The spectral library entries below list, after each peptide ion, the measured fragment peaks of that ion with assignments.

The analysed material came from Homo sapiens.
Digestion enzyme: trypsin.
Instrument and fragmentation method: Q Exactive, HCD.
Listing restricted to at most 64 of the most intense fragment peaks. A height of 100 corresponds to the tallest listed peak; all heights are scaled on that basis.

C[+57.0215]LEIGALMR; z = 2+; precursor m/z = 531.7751
246.127  100 (a2)
789.426  92 (y7)
547.301  59 (y5)
660.384  52 (y6)
403.164  30 (b3)
274.122  29 (b2)
175.119  20 (y1)
305.113  17
133.043  14 (a1)
229.100  12
902.510  12 (y8)
771.416  11 (y7-H2O)
347.160  9
319.165  9
155.118  8
183.113  7
490.280  5 (y4)
201.105  5
419.243  5 (y3)
228.116  5
418.197  4
289.133  4 (y2-NH3)
242.150  4 (internal IGA)
161.037  4
257.095  4
494.296  4
243.133  4 (internal LE)
120.081  4
691.286  4
385.153  3 (b3-H2O)
288.202  3
215.139  3 (internal LE-CO)
158.092  3 (y1-NH3)
102.055  3 (immonium E)
306.159  3 (y2)
607.378  3
129.102  3
514.261  3
522.767  2 (prec-H2O++)
197.128  2
277.118  2
275.176  2
353.181  2
344.156  2
402.216  2 (y3-NH3)
720.463  2
273.119  2
136.076  2
187.071  2
116.017  2
256.111  2 (b2-H2O)
147.113  2
371.192  2 (internal EIGA)
386.137  2
620.249  2
171.112  2 (internal IG)
208.567  2
674.257  1
300.154  1 (internal EIG)
104.053  1 (immonium M)
375.169  1 (a3)
101.071  1
260.196  1
789.487  1
Est. probability: 0.99

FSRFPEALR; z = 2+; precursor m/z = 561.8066
175.119  100 (y1)
120.081  77 (immonium F)
585.334  64 (y5)
359.240  53 (y3)
732.402  51 (y6)
835.407  49 (b7)
764.371  44 (b6)
129.102  38
920.496  37 (a8)
552.800  37 (prec-H2O++)
948.491  33 (b8)
958.508  28 (y8-NH3)
136.075  28
391.208  22 (b3)
374.182  18 (b3-NH3)
871.475  17 (y7-NH3)
207.113  17 (a2)
235.107  16 (b2)
110.071  16
158.092  15 (y1-NH3)
201.123  15
474.266  15
736.375  14 (a6)
151.050  12
747.415  12
112.087  11 (immonium R-NH3)
544.287  11
620.194  11
173.128  11
147.112  11
708.379  11
488.274  10
388.082  10
115.087  10
252.134  10
966.501  10
538.276  9 (b4)
276.065  9
807.414  9 (a7)
140.446  9
246.156  9
271.176  9 (y2-NH3)
130.086  9
381.652  9
775.340  9
872.395  9
133.043  8
229.117  8
116.071  8
634.332  8
648.188  8
884.500  8
372.646  7
284.123  7
140.454  7
552.222  7
637.298  7
444.755  6 (y7++)
468.153  6
102.055  6 (immonium E)
546.799  6
706.285  6
503.714  6
510.280  6 (a4)
Est. probability: 0.99

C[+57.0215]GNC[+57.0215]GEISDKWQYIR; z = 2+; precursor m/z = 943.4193
1095.556  100 (y8)
759.369  57
1208.642  52 (y9)
934.907  52 (prec-NH3++)
1128.590  49
1394.707  49 (y11)
765.404  44 (y5)
893.498  43 (y6)
175.119  34 (y1)
332.102  30 (b3)
579.324  30 (y4)
451.266  26 (y3)
777.871  21 (y12++)
1554.734  20 (y12)
678.197  19 (b6)
1008.525  18 (y7)
288.203  17 (y2)
934.413  17 (prec-H2O++)
492.132  16 (b4)
349.129  15
843.457  14
218.059  14 (b2)
834.890  14 (y13++)
129.102  14
1337.683  12 (y10)
863.401  11 (y14++)
303.887  11
387.095  11
661.167  11 (b6-NH3)
347.101  10 (internal C[+57.0215]GE)
791.279  10 (b7)
926.394  10
1307.500  9
104.822  8
1155.563  8
441.117  7
147.112  5
138.055  4
303.865  4
133.043  4 (a1)
993.338  4 (b9)
889.904  4
697.856  4 (y11++)
500.179  4
315.076  4 (b3-NH3)
826.380  3 (y13-NH3++)
774.250  3 (b7-NH3)
570.160  3
121.726  3
104.878  3
169.097  3
1435.566  3 (b12)
1598.646  3 (b13)
130.085  3
660.185  3 (b6-H2O)
1290.494  3 (b11-NH3)
1078.536  3 (y8-NH3)
464.137  3 (a4)
276.166  3
110.071  3
475.104  3 (b4-NH3)
1121.438  3 (b10)
1202.641  3
1279.527  3
Est. probability: 0.99

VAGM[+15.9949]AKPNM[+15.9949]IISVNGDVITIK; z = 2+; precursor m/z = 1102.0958
1070.093  100 (prec-CH4SO++)
1629.885  44 (y15)
1565.886  39 (y15-CH4SO)
361.244  35 (y3)
1038.094  28
129.102  23 (y1-H2O)
446.206  23 (b5)
375.169  21 (b4)
474.328  20 (y4)
574.300  19 (b6)
573.395  19 (y5)
1045.597  19
418.211  17 (a5)
382.208  17 (b5-CH4SO)
347.138  16 (internal AGM[+15.9949]A)
147.112  16 (y1)
510.303  16 (b6-CH4SO)
276.101  14 (internal AGM[+15.9949])
1158.600  14 (b11)
859.486  14 (y8)
1094.598  14 (b11-CH4SO)
200.139  13 (a3)
260.196  12 (y2)
228.134  11 (b3)
1159.579  10
1061.584  10
473.198  9
879.494  9 (y16++)
1567.876  9
1093.586  8 (prec-NH3++)
1084.515  8
1344.697  8 (b13)
585.305  8 (internal PNM[+15.9949]II)
815.889  7
745.445  7 (y7)
386.166  7 (internal VNGD)
283.176  6
985.543  6
1271.753  6 (y12)
1017.537  6
287.098  6 (internal NGD)
130.086  6 (y1-NH3)
205.064  5 (internal GM[+15.9949])
783.896  5
311.171  5 (b4-CH4SO)
981.511  5 (b10-CH4SO)
1779.943  5
958.558  5 (y9)
118.952  5
1061.089  5
283.139  5
1245.628  5 (b12)
1030.590  5
472.221  5 (internal PNM[+15.9949]I)
354.212  4
931.492  4
303.878  4
404.196  4 (internal GM[+15.9949]AK)
122.508  4
1057.495  4
963.989  4 (b19-NH3++)
1280.701  4 (b13-CH4SO)
1093.084  4 (prec-H2O++)
401.184  4
Est. probability: 0.99

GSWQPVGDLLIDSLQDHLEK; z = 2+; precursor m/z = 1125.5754
159.092  100 (immonium W)
1791.947  93 (y16)
313.129  79 (b3-H2O)
315.145  65 (internal WQ)
1084.525  60 (y9)
1197.609  58 (y10)
969.498  58 (y8)
1595.822  46 (y14)
896.477  42 (y16++)
1310.694  42 (y11)
348.166  38
298.118  37
526.298  36 (y4)
369.177  35 (internal PVGD)
1132.597  29
1423.776  28 (y12)
204.113  26
441.188  25 (b4-H2O)
331.140  25 (b3)
641.325  18 (y5)
595.344  18 (internal PVGDLL)
459.198  18 (b4)
769.383  16 (y6)
169.133  15 (internal PV-CO)
480.208  15
951.497  15 (y8-H2O)
1774.937  15 (y16-H2O 13C)
482.260  14 (internal PVGDL)
817.906  14
1538.810  14 (y13)
187.086  13
1645.838  11
330.156  11
823.463  11
1773.936  11 (y16-H2O)
817.405  10
1694.904  10 (y15)
1266.661  10
922.458  9
882.465  9 (y7)
389.239  9 (y3)
502.213  9
809.367  9
101.071  9 (immonium Q)
655.318  8 (b6)
567.349  8
708.428  8
1403.713  8
197.128  8 (internal PV)
1516.807  8
276.155  8 (y2)
1035.538  7
1633.813  7
887.975  7 (y16-H2O++ 13C)
777.460  7
454.264  7
274.118  7 (internal SW)
295.119  6
938.417  6
556.250  6 (b5)
1053.532  6 (b10)
258.145  6 (y2-H2O)
1207.593  6
887.469  6 (y16-H2O++)
Est. probability: 0.99